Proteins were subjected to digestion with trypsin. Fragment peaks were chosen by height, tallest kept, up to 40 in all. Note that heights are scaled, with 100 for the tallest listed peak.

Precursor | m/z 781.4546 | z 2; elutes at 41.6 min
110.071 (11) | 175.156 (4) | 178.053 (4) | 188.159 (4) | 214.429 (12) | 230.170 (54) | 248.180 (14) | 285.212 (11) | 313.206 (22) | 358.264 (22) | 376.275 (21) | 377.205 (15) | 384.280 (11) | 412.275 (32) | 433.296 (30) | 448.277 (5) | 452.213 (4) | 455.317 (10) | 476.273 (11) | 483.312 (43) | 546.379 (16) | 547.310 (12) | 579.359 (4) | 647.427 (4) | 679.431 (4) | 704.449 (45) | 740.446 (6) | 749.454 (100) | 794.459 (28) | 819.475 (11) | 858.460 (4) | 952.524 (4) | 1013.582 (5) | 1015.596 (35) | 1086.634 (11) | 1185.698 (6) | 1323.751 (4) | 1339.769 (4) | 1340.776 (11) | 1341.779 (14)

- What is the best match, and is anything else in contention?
  [+229.1629]-M[+15.9949]VAPVDGTIGK[+229.1629] - 99%

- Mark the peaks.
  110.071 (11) [unknown] | 175.156 (4) [unknown] | 178.053 (4) [unknown] | 188.159 (4) [unknown] | 214.429 (12) [unknown] | 230.170 (54) [cleaved tag] | 248.180 (14) [unknown] | 285.212 (11) [unknown] | 313.206 (22) [unknown] | 358.264 (22) [y1-H2O] | 376.275 (21) [y1] | 377.205 (15) [b1] | 384.280 (11) [unknown] | 412.275 (32) [b2-CH4SO] | 433.296 (30) [y2] | 448.277 (5) [a2] | 452.213 (4) [unknown] | 455.317 (10) [unknown] | 476.273 (11) [b2] | 483.312 (43) [b3-CH4SO] | 546.379 (16) [y3] | 547.310 (12) [b3] | 579.359 (4) [unknown] | 647.427 (4) [y4] | 679.431 (4) [b5-CH4SO] | 704.449 (45) [y5] | 740.446 (6) [unknown] | 749.454 (100) [p-CH4SO(2+)] | 794.459 (28) [b6-CH4SO] | 819.475 (11) [y6] | 858.460 (4) [b6] | 952.524 (4) [b8-CH4SO] | 1013.582 (5) [unknown] | 1015.596 (35) [y8] | 1086.634 (11) [y9] | 1185.698 (6) [y10] | 1323.751 (4) [unknown] | 1339.769 (4) [unknown] | 1340.776 (11) [unknown] | 1341.779 (14) [unknown]

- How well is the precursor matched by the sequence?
  From the calculated m/z, 781.4548, an error of -0.3 ppm follows.

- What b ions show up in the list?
  b1, b2, b3 and b6.

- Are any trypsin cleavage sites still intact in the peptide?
  Zero.